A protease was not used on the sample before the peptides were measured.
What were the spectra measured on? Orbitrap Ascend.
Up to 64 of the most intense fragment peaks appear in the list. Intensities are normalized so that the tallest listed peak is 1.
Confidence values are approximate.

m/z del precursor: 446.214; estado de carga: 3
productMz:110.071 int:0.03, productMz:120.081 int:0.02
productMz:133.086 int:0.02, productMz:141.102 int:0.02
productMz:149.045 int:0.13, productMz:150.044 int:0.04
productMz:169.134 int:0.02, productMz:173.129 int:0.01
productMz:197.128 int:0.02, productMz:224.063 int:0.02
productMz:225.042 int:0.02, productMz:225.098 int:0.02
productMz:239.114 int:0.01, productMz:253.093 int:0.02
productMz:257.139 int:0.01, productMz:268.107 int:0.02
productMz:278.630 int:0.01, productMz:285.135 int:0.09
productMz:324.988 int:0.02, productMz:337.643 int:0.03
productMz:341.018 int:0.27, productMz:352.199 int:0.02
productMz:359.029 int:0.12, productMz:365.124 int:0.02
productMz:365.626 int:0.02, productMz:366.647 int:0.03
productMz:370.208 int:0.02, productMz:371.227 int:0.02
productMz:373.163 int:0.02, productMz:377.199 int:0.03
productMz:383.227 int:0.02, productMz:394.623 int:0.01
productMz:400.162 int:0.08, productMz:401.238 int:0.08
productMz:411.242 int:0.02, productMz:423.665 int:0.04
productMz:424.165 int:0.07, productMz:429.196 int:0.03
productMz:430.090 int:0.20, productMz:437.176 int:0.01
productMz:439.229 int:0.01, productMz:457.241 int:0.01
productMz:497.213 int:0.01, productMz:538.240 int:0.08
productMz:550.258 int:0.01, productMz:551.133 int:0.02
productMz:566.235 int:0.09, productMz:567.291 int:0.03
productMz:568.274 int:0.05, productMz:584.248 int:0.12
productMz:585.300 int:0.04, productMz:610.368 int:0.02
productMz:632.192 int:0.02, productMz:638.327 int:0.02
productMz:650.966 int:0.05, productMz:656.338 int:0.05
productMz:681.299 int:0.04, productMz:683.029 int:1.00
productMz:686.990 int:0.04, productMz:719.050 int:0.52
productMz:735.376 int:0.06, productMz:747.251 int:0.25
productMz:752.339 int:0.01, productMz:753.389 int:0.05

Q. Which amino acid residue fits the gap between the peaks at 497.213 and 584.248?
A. For a gap of 87.035, the match is serine (S), with residue mass 87.032.

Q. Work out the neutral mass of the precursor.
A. In daltons, 1335.620, from (m/z − 1.00728) × 3.

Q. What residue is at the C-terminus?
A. Leucine or isoleucine, L/I.

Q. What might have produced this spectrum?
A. FHDPSPAQSHTL (confidence 0.99)

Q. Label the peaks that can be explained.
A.
110.071	imm(H)
120.081	imm(F)
257.139	a2
285.135	b2
352.199	y3-18
370.208	y3
377.199	y7^2+
400.162	b3
437.176	HDPS internal
439.229	y4-18
457.241	y4
497.213	b4
566.235	b5-18
567.291	y5-18
568.274	y5-17
584.248	b5
585.300	y5
638.327	y6-18
656.338	y6
681.299	b6
735.376	y7-18
752.339	b7
753.389	y7

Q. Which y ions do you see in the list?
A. y3, y4, y5, y6 and y7.